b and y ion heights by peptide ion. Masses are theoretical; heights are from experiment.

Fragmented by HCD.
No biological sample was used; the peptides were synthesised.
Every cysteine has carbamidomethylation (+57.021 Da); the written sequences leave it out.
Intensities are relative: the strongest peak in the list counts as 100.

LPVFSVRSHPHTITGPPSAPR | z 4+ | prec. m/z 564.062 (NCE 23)
211.1441  9% [b2]
264.1505  3% [y5++]
312.6768  46% [y6++]
341.1876  6% [y7++]
391.7114  6% [y8++]
430.2408  11% [y4]
453.5825  9% [b12+++]
491.2771  11% [b13+++]
524.9597  9% [b14+++]
527.2936  100% [y5]
543.9669  20% [b15+++]
570.6447  3% [y16+++]
576.3177  17% [b16+++]
615.8331  6% [y12++]
624.3464  14% [y6]
629.3462  6% [b11++]
648.6782  14% [y18+++]
679.8701  9% [b12++]
681.3679  14% [y7]
681.7009  37% [y19+++]
714.0519  63% [y20+++]
736.4120  6% [b13++]
782.4155  20% [y8]
786.9359  6% [b14++]
815.4467  69% [b15++]

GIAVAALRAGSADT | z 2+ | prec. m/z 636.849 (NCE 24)
120.0655  7% [y1]
171.1128  39% [b2]
235.0925  21% [y2]
242.1499  100% [b3]
306.1296  4% [y3]
341.2183  37% [b4]
393.1616  8% [y4]
412.2554  21% [b5]
450.1831  5% [y5]
466.7434  2% [y10++]
483.2926  17% [b6]
484.2878  5% [b11++]
516.2776  8% [y11++]
521.2202  13% [y6]
551.7962  7% [y12++]
577.3198  5% [b13++]
596.3766  7% [b7]
677.3213  22% [y7]
752.4777  17% [b8]
790.4053  25% [y8]
823.5148  8% [b9]
861.4424  39% [y9]
880.5363  11% [b10]
932.4796  70% [y10]
967.5684  6% [b11]
1031.5480  15% [y11]
1038.6055  9% [b12]
1102.5851  14% [y12]
1153.6324  2% [b13]

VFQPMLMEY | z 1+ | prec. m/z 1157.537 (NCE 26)
247.1441  4% [b2]
375.2027  14% [b3]
442.1642  3% [y3]
472.2554  5% [b4]
603.2960  13% [b5]
716.3800  31% [b6]
783.3416  100% [y6]
847.4205  22% [b7]
911.4001  6% [y7]
976.4631  25% [b8]

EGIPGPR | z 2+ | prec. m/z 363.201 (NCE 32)
175.1190  5% [y1]
187.0713  14% [b2]
213.6266  39% [y4++]
272.1717  7% [y2]
329.1932  27% [y3]
426.2459  100% [y4]
539.3300  1% [y5]
596.3515  2% [y6]

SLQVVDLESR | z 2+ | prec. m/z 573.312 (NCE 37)
175.1190  18% [y1]
201.1234  45% [b2]
262.1510  51% [y2]
329.1819  38% [b3]
391.1936  16% [y3]
428.2504  9% [b4]
504.2776  77% [y4]
619.3046  65% [y5]
718.3730  100% [y6]
817.4414  82% [y7]
945.5000  36% [y8]

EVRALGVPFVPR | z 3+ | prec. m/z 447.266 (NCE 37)
175.1190  20% [y1]
272.1717  36% [y2]
308.1843  32% [y5++]
371.2401  40% [y3]
385.2194  12% [b3]
386.2292  2% [y7++]
456.2565  5% [b4]
518.3085  100% [y4]
569.3406  5% [b5]
615.3613  84% [y5]
626.3621  96% [b6]
725.4304  20% [b7]

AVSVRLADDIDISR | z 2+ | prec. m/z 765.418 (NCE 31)
171.1128  12% [b2]
175.1190  39% [y1]
258.1448  7% [b3]
262.1510  6% [y2]
375.2350  100% [y3]
490.2620  5% [y4]
513.3143  10% [b5]
587.3148  3% [y10++]
603.3461  55% [y5]
636.8489  3% [y11++]
680.3650  4% [y12++]
718.3730  55% [y6]
812.4625  56% [b8]
833.4000  9% [y7]
904.4371  17% [y8]
927.4894  54% [b9]
1017.5211  15% [y9]
1040.5735  5% [b10]
1155.6005  72% [b11]
1268.6844  6% [b12]
1355.7166  6% [b13]

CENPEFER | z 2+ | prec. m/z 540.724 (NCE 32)
175.1190  14% [y1]
290.0805  41% [b2]
304.1616  5% [y2]
339.1663  15% [y5++]
396.1878  2% [y6++]
404.1234  20% [b3]
451.2299  15% [y3]
580.2725  8% [y4]
677.3253  100% [y5]
791.3682  62% [y6]
920.4108  8% [y7]

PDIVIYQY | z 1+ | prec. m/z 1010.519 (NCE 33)
213.0870  42% [b2]
310.1397  6% [y2]
326.1711  100% [b3]
425.2395  85% [b4]
473.2031  3% [y3]
538.3235  22% [b5]
701.3868  6% [b6]
829.4454  1% [b7]

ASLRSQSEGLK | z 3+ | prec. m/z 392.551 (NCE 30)
147.1128  40% [y1]
159.0764  15% [b2]
260.1969  8% [y2]
317.2183  19% [y3]
428.2616  4% [b4]
446.2609  4% [y4]
452.7460  11% [y8++]
509.2880  57% [y9++]
533.2930  10% [y5]
552.8040  100% [y10++]
643.3522  3% [b6]
730.3842  4% [b7]
748.3835  6% [y7]

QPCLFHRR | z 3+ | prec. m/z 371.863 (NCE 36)
166.1137  5% [y2++]
175.1190  100% [y1]
234.6431  19% [y3++]
308.1773  38% [y4++]
331.2201  3% [y2]
364.7194  25% [y5++]
444.7347  42% [y6++]
468.2790  5% [y3]
470.2345  3% [b7++]
493.2611  8% [y7++]
615.3474  3% [y4]